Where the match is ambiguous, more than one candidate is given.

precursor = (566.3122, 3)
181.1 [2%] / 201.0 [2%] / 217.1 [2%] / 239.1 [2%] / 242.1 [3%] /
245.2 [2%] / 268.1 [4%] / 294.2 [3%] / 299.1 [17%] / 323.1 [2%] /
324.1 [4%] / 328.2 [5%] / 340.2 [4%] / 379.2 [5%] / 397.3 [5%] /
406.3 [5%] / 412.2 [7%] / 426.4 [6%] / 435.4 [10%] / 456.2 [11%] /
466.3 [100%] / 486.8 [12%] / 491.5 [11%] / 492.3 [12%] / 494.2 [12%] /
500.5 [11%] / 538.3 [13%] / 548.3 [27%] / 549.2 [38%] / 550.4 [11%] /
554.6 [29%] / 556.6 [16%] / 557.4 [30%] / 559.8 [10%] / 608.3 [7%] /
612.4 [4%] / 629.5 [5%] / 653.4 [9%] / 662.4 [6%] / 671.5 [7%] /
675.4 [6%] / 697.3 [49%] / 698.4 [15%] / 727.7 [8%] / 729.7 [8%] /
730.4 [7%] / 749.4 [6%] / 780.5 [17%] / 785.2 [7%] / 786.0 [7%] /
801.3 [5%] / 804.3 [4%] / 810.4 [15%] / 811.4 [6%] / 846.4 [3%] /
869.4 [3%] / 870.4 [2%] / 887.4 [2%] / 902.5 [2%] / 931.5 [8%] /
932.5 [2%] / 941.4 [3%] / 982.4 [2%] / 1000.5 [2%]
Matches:
#1 HTAK(+4)AENMIQLQFR(+6) (confident, 99%)
Molecular formula: C67[13C]6H115[2H]4N23O21S; Precursor error: +1.4 ppm; Matched intensity: 24%; Residues the ladder does not order: A3-N7, Q10-L11
Annotation: y5 (697.3), y13++ (780.5), y6 (810.4), y5 M+1 (698.4), b9++ or b13-H2O+++ (500.5), y3 (456.2), b8-H2O++ (435.4), y6 M+1 (811.4), y2 (328.2), y7 (941.4), b8-H2O (869.4), y1 (181.1), b8 (887.4), b2 (239.1), b9-H2O (982.4), b9 (1000.5)

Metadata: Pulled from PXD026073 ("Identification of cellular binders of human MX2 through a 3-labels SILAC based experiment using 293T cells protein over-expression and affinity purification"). Sampled organism(s): Homo sapiens. Sample conditions: strain: 293T; material: cell lysate; extract: streptavidin affinity purification. Protein cleavage by trypsin. The instrument in this experiment was LTQ Orbitrap Velos. Fragment masses are of low resolution, good to about 0.5 m/z.